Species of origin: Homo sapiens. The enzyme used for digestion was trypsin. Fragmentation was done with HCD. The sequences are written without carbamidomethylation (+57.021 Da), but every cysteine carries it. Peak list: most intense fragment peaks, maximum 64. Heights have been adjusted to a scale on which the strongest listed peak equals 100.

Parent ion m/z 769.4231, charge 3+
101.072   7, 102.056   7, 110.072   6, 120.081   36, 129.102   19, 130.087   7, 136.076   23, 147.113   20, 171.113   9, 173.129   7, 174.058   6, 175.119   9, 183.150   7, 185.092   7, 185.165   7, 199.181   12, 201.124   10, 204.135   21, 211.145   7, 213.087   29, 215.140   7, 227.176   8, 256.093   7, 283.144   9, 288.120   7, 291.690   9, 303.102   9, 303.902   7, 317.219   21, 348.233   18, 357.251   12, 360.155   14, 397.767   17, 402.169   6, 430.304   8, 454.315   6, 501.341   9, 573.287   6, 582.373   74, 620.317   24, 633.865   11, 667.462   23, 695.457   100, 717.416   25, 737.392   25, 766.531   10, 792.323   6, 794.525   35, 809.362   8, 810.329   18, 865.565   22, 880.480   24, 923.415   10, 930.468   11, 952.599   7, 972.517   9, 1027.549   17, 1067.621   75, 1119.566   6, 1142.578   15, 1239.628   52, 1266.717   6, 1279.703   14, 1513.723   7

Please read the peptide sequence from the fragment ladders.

Neutral mass 2305.247 Da (precursor m/z 769.4231, 3+).

y fragments, read from the C-terminus, starting with one water and one proton (19.018):
y1 147.113: +128.095 = K
y2 204.135: +57.022 = G
y3 317.219: +113.084 = L/I
y4 430.304: +113.085 = L/I
y5 501.341: +71.037 = A
y7 717.416: +216.075 = a gap consistent with D + T, or E + S
y8 880.480: +163.064 = Y
y9 1027.549: +147.069 = F
y10 1142.578: +115.029 = D
y11 1239.628: +97.050 = P
From the last y ion up to MH+: 1066.63 = residues left unassigned

b series, reading in from the N-terminus, initial value a proton (1.007):
b? 454.315: +453.308 = residues left unassigned
b? 582.373: +128.058 = Q
b? 695.457: +113.084 = L/I
b? 794.525: +99.068 = V
b? 865.565: +71.040 = A
b? 952.599: +87.034 = S
b? 1067.621: +115.022 = D
b? 1279.703: +212.082 = a gap consistent with D + P

Putting the steps together: {453.308}QLVASDPDFY{216.075}ALLGK. This is not a full sequence. Read L as L or I.

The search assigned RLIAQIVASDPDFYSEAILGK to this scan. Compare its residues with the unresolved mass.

The gap of 453.308 is RLIA, calculated 453.306.
The gap of 216.075 is SE, calculated 216.075.
Whole peptide: calculated 2305.232 Da, measured 2305.247.

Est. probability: 0.99
Annotation: {"147.11": "y1", "204.14": "y2", "317.22": "y3", "430.30": "y4", "501.34": "y5", "717.42": "y7", "880.48": "y8", "1027.55": "y9", "1142.58": "y10", "1239.63": "y11", "620.32": "y11++", "454.32": "b4", "582.37": "b5", "291.69": "b5++", "695.46": "b6", "348.23": "b6++", "794.53": "b7", "397.77": "b7++", "865.57": "b8", "952.60": "b9", "1067.62": "b10", "1279.70": "b12", "129.10": "y1-H2O", "130.09": "y1-NH3", "930.47": "b17-NH3++", "667.46": "a6", "766.53": "a7", "171.11": "VA internal", "185.09": "DP-CO internal", "199.18": "LI-CO internal", "213.09": "DP internal", "227.18": "LI internal", "288.12": "SEA internal", "360.16": "PDF internal", "101.07": "imm(Q)", "102.06": "imm(E)", "120.08": "imm(F)", "136.08": "imm(Y)"}